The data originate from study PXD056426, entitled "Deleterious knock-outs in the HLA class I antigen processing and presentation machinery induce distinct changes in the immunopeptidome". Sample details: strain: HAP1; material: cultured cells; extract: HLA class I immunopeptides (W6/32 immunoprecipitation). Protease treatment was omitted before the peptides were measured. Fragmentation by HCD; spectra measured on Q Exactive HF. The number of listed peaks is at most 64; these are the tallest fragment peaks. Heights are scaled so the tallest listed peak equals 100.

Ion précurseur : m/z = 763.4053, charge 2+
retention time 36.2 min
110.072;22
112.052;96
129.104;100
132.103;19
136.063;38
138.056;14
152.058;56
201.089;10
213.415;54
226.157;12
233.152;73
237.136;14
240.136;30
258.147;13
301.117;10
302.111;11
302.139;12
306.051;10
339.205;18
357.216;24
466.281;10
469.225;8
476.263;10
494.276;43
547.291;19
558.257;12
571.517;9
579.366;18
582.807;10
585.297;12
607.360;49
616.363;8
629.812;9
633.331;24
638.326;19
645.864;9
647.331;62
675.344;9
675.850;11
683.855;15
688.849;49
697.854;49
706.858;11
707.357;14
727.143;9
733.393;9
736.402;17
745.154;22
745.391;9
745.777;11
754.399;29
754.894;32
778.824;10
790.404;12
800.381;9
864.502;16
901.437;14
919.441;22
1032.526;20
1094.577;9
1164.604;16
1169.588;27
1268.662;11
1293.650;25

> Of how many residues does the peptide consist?
Length: 13 residues.

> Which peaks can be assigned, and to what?
110.072 [immonium H]; 132.103 [y1]; 201.089 [int(AE)]; 233.152 [y2]; 237.136 [int(VH)]; 240.136 [b2-H2O]; 258.147 [b2]; 301.117 [int(NDA)]; 302.139 [int(AET)]; 339.205 [b3-H2O]; 357.216 [b3]; 466.281 [a4]; 476.263 [b4-H2O]; 494.276 [b4]; 547.291 [b9++]; 579.366 [a5]; 582.807 [b10++]; 585.297 [y10++]; 607.360 [b5]; 638.326 [b11-H2O++]; 647.331 [b11++]; 688.849 [b12-H2O++]; 697.854 [b12++]; 736.402 [b6]; 754.399 [precursor-H2O++]; 754.894 [precursor-NH3++]; 790.404 [y7]; 864.502 [b7]; 901.437 [y8-H2O]; 919.441 [y8]; 1032.526 [y9]; 1164.604 [b10]; 1169.588 [y10]; 1268.662 [y11]; 1293.650 [b11]

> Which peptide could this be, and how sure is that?
KEVHIEKNDAETL
How sure: 99%

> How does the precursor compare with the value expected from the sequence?
Calc. m/z 763.3965, error +11.6 ppm.

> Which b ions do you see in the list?
b2, b3, b4, b5, b6, b7, b9, b10, b11 and b12.

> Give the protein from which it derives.
Condensin complex subunit 3 (NCAPG, Q9BPX3), residues 545 to 557.